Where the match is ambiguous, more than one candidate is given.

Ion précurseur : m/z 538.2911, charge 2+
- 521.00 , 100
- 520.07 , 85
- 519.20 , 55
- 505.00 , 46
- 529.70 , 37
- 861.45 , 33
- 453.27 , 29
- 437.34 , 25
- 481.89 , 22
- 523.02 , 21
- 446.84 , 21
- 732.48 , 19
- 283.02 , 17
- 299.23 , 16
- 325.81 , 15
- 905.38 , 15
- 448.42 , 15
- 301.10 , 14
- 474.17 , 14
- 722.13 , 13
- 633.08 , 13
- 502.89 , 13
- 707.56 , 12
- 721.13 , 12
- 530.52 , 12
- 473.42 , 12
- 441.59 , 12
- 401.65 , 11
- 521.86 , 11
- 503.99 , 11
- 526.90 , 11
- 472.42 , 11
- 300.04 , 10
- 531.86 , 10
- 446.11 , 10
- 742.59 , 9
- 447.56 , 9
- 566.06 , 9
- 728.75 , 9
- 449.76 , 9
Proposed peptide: LTENVASSVR
Match confidence: firm
Modified residues: none
Molecular formula: C44H78N14O17
Calculated monoisotopic mass: 1074.5669 Da
Precursor mass error: +0.7 ppm
Bonds covered: 5 of 9
Stretches of unproven order: N4-V5, S7-R10
Annotated peaks:
448.42 → y4
481.89 → y9++
519.20 → y5
529.70 → parent-H2O++
732.48 → y7
861.45 → y8

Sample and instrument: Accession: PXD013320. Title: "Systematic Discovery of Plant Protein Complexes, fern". The analysed material came from Ceratopteris richardii. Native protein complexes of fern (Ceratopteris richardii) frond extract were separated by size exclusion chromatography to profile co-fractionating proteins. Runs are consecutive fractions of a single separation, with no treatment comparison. Proteins were subjected to digestion with trypsin. Instrument used: Orbitrap Fusion. Fragments were measured at unit resolution, so match them within 0.5 m/z.